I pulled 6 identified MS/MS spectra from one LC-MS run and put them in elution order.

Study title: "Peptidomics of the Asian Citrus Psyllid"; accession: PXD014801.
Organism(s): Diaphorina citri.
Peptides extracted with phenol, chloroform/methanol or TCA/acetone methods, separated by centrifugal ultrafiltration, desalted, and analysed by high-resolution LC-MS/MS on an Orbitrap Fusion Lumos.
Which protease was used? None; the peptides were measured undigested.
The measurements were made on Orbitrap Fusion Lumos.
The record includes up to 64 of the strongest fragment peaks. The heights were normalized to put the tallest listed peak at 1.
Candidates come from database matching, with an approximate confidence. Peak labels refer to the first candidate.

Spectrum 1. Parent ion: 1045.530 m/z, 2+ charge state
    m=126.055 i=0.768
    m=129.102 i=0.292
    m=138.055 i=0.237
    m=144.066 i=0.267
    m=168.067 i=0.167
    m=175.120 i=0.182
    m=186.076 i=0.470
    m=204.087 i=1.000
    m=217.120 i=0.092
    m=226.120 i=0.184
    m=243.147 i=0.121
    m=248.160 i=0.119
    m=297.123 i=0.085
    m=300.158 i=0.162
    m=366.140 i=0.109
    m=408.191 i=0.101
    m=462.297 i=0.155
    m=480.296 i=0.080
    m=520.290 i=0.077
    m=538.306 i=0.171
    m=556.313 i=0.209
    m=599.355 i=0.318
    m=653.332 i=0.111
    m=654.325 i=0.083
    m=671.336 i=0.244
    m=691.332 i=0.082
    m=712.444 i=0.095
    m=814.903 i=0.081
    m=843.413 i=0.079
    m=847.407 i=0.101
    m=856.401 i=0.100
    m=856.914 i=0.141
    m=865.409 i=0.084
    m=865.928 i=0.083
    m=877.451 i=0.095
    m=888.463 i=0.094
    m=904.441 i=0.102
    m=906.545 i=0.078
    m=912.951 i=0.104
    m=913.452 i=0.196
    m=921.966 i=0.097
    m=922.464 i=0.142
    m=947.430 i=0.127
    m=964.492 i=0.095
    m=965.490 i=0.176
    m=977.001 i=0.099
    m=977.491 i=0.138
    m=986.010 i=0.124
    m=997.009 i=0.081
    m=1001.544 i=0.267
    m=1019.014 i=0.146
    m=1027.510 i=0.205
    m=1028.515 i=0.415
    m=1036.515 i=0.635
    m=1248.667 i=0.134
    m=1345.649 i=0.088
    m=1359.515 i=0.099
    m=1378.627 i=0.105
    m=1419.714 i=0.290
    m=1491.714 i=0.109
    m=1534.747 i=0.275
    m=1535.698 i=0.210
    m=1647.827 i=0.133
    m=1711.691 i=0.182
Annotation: y2+ +KT 248.160, y4+ +TI 462.297, y5+ +H 599.355, y6+ +I 712.444, y12+ 1248.667, y14+ +GN 1419.714, y15+ +D 1534.747, y16+ +L 1647.827, y17++ +K 888.463, b5+ 556.313, b6+ +D 671.336, b14+ 1378.627, b15+ +I 1491.714, b17++ +HT 865.409, b18++ +I 921.966, b19++ +K 986.010, y13-NH3+ 1345.649, b3-H2O+ 297.123, b5-H2O+ 538.306, b6-H2O+ 653.332, b6-NH3+ 654.325, b17-H2O++ 856.401, b18-H2O++ 912.951, b18-NH3++ 913.452, b19-H2O++ 977.001, b19-NH3++ 977.491, precursor-H2O++ 1036.515, int. HTIK 480.296, b18++ M+1 922.464
Best match: EANKLDGNGNGNGHIHTIKT
Chance of being right: 0.90
Bonds covered: 11 of 19
Residues the ladder does not order: E1-N3, G7-N8, G9-H14

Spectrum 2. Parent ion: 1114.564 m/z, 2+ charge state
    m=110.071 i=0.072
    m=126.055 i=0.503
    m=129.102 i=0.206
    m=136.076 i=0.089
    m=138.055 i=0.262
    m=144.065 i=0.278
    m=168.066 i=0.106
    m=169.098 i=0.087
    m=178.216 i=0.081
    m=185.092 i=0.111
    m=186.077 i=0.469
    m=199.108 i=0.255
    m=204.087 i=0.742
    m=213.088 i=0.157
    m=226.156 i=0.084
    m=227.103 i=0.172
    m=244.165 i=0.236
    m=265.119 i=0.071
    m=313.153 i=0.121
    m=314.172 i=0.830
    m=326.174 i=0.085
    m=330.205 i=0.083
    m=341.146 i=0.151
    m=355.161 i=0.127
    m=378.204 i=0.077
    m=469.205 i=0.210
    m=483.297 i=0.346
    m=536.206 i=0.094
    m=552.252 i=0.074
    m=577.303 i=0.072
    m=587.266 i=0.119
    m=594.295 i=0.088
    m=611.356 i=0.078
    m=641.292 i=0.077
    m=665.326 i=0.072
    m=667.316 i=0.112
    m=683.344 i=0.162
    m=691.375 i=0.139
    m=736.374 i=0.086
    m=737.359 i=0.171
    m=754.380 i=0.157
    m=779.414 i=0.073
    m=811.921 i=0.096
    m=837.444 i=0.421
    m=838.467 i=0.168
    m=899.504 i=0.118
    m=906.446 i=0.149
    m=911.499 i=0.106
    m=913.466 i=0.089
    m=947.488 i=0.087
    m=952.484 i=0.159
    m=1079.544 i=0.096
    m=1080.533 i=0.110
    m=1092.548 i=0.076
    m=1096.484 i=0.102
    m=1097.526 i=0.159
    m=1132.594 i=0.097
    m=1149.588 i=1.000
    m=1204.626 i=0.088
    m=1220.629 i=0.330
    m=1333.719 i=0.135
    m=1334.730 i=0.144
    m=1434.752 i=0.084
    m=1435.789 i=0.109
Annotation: y2+ +PK 244.165, y5+ +PAA 483.297, y6+ +Q 611.356, y8+ +PE 837.444, y11+ +PSQ 1149.588, y12+ +A 1220.629, y13+ +L 1333.719, y14+ +T 1434.752, b2+ +DP 213.088, b3+ +I 326.174, b10+ 1079.544, y1-H2O+ 129.102, y2-H2O+ 226.156, y9-H2O+ 947.488, a2+ 185.092, int. PSQ 313.153, int. PEN 341.146, int. QPE 355.161, int. PENQ 469.205, y13+ M+1 1334.730
Best match: DPIPENQTLAPSQPEQPAAPK
Chance of being right: 0.99
Bonds covered: 10 of 20
Taxon: Diaphorina citri
Residues the ladder does not order: D1-P2, P4-Q7, P11-Q13, P14-E15, P17-A19, P20-K21

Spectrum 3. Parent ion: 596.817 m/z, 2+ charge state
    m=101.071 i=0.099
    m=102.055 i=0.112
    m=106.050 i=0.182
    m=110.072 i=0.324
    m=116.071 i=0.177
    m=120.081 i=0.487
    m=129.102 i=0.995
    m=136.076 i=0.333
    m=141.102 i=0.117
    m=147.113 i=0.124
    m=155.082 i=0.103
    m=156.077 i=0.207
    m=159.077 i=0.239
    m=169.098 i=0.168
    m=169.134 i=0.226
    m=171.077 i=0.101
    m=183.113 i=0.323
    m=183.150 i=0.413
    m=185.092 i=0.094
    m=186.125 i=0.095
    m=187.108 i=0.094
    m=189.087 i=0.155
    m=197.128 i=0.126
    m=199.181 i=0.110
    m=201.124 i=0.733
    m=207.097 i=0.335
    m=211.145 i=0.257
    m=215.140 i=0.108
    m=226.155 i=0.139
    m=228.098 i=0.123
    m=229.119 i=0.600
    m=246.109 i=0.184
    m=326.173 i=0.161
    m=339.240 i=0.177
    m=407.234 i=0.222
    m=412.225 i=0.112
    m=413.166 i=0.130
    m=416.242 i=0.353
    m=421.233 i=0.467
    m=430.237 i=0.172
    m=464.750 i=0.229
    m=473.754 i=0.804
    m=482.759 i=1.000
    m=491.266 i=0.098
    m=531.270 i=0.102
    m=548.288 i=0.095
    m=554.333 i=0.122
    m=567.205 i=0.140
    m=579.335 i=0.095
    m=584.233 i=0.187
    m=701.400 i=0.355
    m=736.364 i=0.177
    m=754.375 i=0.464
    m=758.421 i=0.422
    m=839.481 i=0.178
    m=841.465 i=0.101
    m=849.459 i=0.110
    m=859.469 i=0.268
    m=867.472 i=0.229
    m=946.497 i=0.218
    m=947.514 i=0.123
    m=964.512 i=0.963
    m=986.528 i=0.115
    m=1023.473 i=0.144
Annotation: y1+ +S 106.050, y2+ +T 207.097, y8+ 754.375, y10+ +PL 964.512, y10++ 482.759, b2+ +LD 229.119, b3+ +P 326.173, b10+ 986.528, y2-H2O+ 189.087, y3-H2O+ 246.109, y8-H2O+ 736.364, y10-H2O+ 946.497, y10-H2O++ 473.754, y11-H2O++ 531.270, a2+ 201.124, int. GT 159.077, int. PL-CO 183.150, int. KG 186.125, int. PL 211.145, int. PLK 339.240, int. PLKGGT 554.333, imm F 120.081
Best match: LDPLKGGTFGTS
Chance of being right: 0.90
Bonds covered: 5 of 11
Residues the ladder does not order: L1-D2, K5-G10

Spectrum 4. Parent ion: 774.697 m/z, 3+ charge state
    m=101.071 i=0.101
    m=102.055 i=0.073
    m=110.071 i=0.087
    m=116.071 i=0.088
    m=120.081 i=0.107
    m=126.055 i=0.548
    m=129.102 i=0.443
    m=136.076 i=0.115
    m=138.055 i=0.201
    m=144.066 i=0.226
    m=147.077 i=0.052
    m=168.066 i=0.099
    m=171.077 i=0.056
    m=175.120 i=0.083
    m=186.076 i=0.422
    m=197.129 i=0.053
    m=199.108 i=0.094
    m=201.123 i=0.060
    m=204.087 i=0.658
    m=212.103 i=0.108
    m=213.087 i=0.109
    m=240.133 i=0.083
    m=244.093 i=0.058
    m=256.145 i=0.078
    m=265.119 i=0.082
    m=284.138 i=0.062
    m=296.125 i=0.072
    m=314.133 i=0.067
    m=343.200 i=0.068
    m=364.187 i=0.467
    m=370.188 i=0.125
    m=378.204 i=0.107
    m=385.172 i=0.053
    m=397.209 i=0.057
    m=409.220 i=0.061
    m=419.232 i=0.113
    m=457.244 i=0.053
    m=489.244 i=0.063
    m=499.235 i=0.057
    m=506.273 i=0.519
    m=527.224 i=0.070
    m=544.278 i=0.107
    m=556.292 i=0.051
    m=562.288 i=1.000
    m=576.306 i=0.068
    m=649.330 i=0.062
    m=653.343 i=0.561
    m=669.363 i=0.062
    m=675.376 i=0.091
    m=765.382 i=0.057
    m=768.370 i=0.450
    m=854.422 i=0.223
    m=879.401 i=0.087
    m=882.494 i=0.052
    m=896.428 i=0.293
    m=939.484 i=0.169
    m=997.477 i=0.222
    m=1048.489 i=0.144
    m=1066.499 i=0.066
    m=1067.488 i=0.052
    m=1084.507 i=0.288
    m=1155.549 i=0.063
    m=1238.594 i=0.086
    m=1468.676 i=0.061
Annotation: y1+ +R 175.120, y3+ +SF 409.220, y4+ +P 506.273, y5+ +F 653.343, y6+ +D 768.370, y7+ +Q 896.428, y8+ +T 997.477, y9+ +S 1084.507, y10+ +A 1155.549, y13+ +PDT 1468.676, b3+ +GGP 212.103, b5+ +WE 527.224, b8+ +QKA 854.422, b10+ +PD 1066.499, b12+ +TA 1238.594, y4-NH3+ 489.244, y7-NH3+ 879.401, y9-NH3+ 1067.488, b10-H2O+ 1048.489, a5+ 499.235, int. PDT-H2O 296.125, int. PDT 314.133, int. APDT 385.172, int. EQKA 457.244, imm Q 101.071, imm E 102.055, imm F 120.081
Best match: GGPWEQKAPDTASTQDFPSFR
Chance of being right: 0.99
Bonds covered: 13 of 20
Taxon: Diaphorina citri
Residues the ladder does not order: G1-P3, W4-E5, Q6-A8, P9-D10, S19-F20

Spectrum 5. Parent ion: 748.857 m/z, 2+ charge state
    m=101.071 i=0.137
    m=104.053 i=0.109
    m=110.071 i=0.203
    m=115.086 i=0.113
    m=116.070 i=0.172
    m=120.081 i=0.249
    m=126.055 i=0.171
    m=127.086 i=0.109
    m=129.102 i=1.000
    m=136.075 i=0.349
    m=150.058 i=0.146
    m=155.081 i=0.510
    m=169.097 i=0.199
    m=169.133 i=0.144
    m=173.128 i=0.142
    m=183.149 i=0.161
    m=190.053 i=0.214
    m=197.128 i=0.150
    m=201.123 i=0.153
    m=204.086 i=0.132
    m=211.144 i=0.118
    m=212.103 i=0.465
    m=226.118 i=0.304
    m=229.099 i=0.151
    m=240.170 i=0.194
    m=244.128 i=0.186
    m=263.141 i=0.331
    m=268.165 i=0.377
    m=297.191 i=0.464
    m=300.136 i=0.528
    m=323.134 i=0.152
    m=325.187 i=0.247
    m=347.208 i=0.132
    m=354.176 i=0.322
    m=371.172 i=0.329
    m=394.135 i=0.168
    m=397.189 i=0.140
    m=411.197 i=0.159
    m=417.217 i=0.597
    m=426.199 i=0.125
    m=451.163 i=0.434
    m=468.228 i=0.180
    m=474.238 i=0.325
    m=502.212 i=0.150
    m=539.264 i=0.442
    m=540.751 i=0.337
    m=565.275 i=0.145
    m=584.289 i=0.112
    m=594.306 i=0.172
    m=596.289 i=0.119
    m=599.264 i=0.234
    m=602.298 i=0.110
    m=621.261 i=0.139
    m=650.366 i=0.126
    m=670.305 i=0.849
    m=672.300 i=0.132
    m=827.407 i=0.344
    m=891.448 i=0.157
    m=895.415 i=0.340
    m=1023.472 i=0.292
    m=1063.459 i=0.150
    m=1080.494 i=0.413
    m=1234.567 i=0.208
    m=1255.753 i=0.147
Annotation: y1+ +M 150.058, y2+ +L 263.141, y4+ +PG 417.217, y5+ +G 474.238, y6+ +Q 602.298, y8+ +PQ 827.407, b2+ +MP 229.099, b3+ +A 300.136, b4+ +P 397.189, b6+ +MA 599.264, b7+ +A 670.305, b9+ +PQ 895.415, b10+ +Q 1023.472, b11+ +G 1080.494, b13+ +PG 1234.567, b11-NH3+ 1063.459, int. GPG 212.103, int. PGL 268.165, int. GPGL 325.187, int. PQQ 354.176, int. APMA 371.172, int. PQQG 411.197, int. PAPMA 468.228, int. PAPMAA 539.264, int. PQQGPG 565.275, int. PMAAPQ 596.289, imm Q 101.071, imm M 104.053
Best match: MPAPMAAPQQGPGLM
Chance of being right: 0.99
Bonds covered: 10 of 14
Taxon: Diaphorina citri
Residues the ladder does not order: M1-P2, M5-A6, P8-Q9, P12-G13

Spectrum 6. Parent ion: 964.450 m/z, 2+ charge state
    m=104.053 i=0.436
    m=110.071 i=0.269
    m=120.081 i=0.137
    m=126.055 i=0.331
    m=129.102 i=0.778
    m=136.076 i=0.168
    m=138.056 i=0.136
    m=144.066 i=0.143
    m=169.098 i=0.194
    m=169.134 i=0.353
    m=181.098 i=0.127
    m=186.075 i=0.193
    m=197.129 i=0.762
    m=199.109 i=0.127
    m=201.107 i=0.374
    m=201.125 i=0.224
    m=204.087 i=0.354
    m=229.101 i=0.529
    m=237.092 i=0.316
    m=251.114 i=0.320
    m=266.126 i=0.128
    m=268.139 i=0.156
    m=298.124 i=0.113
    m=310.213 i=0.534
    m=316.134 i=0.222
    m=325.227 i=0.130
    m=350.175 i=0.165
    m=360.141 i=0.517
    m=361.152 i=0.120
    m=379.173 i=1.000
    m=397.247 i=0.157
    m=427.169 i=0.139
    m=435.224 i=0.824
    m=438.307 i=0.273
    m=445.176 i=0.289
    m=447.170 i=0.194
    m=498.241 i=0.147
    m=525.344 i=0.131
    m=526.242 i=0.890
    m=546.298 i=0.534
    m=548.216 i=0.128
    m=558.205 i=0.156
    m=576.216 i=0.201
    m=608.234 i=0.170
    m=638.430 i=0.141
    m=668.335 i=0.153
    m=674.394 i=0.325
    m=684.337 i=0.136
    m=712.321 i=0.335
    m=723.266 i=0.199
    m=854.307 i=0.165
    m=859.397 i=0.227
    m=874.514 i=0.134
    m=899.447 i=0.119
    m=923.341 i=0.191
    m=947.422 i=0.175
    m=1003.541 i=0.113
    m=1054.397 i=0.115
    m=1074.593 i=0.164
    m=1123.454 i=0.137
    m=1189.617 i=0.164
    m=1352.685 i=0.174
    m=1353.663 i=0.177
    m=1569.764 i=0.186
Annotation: y2+ +SM 237.092, y3+ +I 350.175, y5+ +PV 546.298, y6+ +K 674.394, y8+ +SL 874.514, y9+ +E 1003.541, y10+ +A 1074.593, y11+ +D 1189.617, y12+ +Y 1352.685, b2+ +MP 229.101, b3+ +M 360.141, b4+ +S 447.170, b5+ +E 576.216, b7+ +YD 854.307, b9+ +AE 1054.397, y12-NH3++ 668.335, b5-H2O+ 558.205, a2+ 201.107, int. PMS-H2O 298.124, int. PVI 310.213, int. PMS 316.134, int. KPV 325.227, int. PVIS 397.247, int. LKPV 438.307, int. PMSE 445.176, int. PMSEYD 723.266, imm M 104.053, imm Y 136.076
Best match: MPMSEYDAESLKPVISM
Chance of being right: 0.99
Bonds covered: 12 of 16
Taxon: Diaphorina citri
Residues the ladder does not order: M1-P2, S10-L11, P13-V14, S16-M17